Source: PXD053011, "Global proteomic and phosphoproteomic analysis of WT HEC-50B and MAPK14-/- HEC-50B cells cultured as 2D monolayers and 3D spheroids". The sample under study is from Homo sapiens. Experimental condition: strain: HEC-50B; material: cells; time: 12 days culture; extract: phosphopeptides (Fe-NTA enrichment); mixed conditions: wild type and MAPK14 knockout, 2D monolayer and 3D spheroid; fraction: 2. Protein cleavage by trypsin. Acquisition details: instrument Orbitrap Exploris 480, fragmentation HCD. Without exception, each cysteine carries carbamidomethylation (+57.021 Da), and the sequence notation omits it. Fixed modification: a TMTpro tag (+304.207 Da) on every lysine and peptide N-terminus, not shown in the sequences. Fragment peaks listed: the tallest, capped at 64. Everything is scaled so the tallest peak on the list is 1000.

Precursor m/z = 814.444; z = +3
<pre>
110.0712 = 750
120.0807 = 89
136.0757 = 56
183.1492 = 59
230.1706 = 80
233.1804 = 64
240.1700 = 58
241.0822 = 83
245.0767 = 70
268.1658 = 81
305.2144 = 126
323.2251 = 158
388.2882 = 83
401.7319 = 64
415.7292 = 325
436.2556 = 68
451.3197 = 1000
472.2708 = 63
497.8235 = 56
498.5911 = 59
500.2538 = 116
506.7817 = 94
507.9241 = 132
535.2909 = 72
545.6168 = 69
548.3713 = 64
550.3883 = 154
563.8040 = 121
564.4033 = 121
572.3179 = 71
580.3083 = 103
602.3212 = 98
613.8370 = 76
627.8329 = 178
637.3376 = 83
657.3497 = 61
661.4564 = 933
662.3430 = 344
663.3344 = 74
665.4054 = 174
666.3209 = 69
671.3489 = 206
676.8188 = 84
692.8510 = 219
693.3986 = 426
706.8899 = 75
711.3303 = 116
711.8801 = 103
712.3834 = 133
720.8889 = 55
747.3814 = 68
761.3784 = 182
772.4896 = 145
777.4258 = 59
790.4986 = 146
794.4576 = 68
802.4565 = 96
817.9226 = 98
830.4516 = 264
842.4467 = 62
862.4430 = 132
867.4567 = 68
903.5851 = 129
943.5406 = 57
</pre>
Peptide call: MSGLHIS[+79.9663]GGQSVLEPIK
ID confidence: 99%
Chemical formula: C92[13C]14H180N23[15N]4O33PS
Theoretical neutral mass: 2440.3046 Da
Matched intensity: 60%
Bond coverage: 11 of 16
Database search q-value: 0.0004
Organism: Homo sapiens
Neutral mass: 2440.310 Da
Peak assignments: 110.0712 [H immonium] | 305.2144 [cleaved tag] | 415.7292 [b5++] | 436.2556 [b1] | 451.3197 [y1] | 472.2708 [b6++] | 506.7817 [b7-H3PO4++] | 535.2909 [b8-H3PO4++] | 563.8040 [b9-H3PO4++] | 564.4033 [y2] | 580.3083 [b3] | 627.8329 [b10-H3PO4++] | 661.4564 [y3] | 671.3489 [b11-H3PO4++] | 676.8188 [b10++] | 693.3986 [b4] | 711.3303 [b11-H2O++] | 720.8889 [b12-H3PO4++] | 772.4896 [y4-H2O] | 777.4258 [b13-H3PO4++] | 790.4986 [y4] | 802.4565 [a5] | 830.4516 [b5] | 903.5851 [y5] | 943.5406 [b6]